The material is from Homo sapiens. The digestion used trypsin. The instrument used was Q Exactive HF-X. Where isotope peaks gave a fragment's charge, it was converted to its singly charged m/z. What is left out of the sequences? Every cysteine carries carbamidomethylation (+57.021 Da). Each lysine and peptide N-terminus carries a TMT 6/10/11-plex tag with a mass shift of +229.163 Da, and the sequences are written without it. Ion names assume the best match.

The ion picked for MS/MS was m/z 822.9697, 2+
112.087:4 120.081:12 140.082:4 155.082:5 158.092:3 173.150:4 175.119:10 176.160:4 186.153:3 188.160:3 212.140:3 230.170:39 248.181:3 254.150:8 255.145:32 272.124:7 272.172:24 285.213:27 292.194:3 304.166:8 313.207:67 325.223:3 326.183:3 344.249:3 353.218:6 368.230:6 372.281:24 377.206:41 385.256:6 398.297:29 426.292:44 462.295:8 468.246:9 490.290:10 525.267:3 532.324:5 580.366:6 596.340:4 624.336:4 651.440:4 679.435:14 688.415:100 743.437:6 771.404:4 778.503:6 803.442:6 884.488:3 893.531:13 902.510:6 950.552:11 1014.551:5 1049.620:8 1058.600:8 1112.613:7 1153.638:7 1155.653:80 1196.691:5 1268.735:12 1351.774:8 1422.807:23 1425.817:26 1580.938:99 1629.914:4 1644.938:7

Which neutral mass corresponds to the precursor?
1643.925 Da, which is the difference m/z − 1.00728 multiplied by 2.

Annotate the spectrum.
112.087 = R-17 immonium, 120.081 = F immonium, 158.092 = y(1)-17, 175.119 = y(1), 230.170 = whole tag, 254.150 = int PGV, 255.145 = y(2)-17, 272.124 = int VDG, 272.172 = y(2), 304.166 = int GVF, 353.218 = int PGVV, 368.230 = y(3)-17, 377.206 = b(1), 385.256 = y(3), 426.292 = b(2)-64, 462.295 = a(2), 468.246 = int PGVVD, 490.290 = b(2), 525.267 = int PGVVDG, 532.324 = y(4), 580.366 = b(4)-64, 679.435 = b(5)-64, 688.415 = y(6), 743.437 = b(5), 778.503 = b(6)-64, 803.442 = y(7), 893.531 = b(7)-64, 902.510 = y(8), 950.552 = b(8)-64, 1014.551 = b(8), 1049.620 = b(9)-64, 1058.600 = y(10), 1155.653 = y(11), 1196.691 = b(10)-64, 1268.735 = y(12), 1644.938 = precursor

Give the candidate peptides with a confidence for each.
M[+15.9949]IPGVVDGVFLPR - 0.99